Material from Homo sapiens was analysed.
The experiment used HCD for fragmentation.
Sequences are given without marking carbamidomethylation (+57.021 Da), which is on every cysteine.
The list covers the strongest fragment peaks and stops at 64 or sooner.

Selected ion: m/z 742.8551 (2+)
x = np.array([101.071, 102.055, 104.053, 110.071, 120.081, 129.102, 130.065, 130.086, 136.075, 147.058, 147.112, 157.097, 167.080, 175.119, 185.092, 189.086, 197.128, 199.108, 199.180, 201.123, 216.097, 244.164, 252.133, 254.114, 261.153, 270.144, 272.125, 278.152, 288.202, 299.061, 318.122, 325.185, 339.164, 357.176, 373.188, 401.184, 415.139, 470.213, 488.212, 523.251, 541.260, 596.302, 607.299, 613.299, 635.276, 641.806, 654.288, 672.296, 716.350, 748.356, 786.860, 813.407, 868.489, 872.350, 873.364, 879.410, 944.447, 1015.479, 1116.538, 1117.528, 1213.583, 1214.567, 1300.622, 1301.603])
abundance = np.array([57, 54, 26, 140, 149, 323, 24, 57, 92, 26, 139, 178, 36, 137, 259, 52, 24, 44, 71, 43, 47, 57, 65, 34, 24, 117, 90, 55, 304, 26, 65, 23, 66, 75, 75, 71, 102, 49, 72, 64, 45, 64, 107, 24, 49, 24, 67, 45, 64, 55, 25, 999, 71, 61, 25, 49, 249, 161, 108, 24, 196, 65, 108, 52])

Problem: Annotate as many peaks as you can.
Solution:
102.055 → immonium E
104.053 → immonium M
157.097 → a2
167.080 → b2-H2O
175.119 → y1
185.092 → b2
199.108 → int. PT
252.133 → int. PTA-H2O
254.114 → b3-H2O
270.144 → int. PTA
272.125 → b3
288.202 → y2
357.176 → int. SPTA
401.184 → int. PTAM
523.251 → b6-H2O
541.260 → b6
607.299 → y11++
641.806 → y12-H2O++
654.288 → b7-H2O
672.296 → b7
716.350 → y6
813.407 → y7
944.447 → y8
1015.479 → y9
1116.538 → y10
1213.583 → y11
1300.622 → y12

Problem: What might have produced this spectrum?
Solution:
1) SPSPTAMPSPEDLR: very high

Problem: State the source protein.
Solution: Protein MENT (MENT, Q9BUN1), residues 187 to 200.

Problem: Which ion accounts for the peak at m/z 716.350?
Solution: At m/z 716.350: y6, corresponding to the last 6 residues (SPEDLR), charge 1+.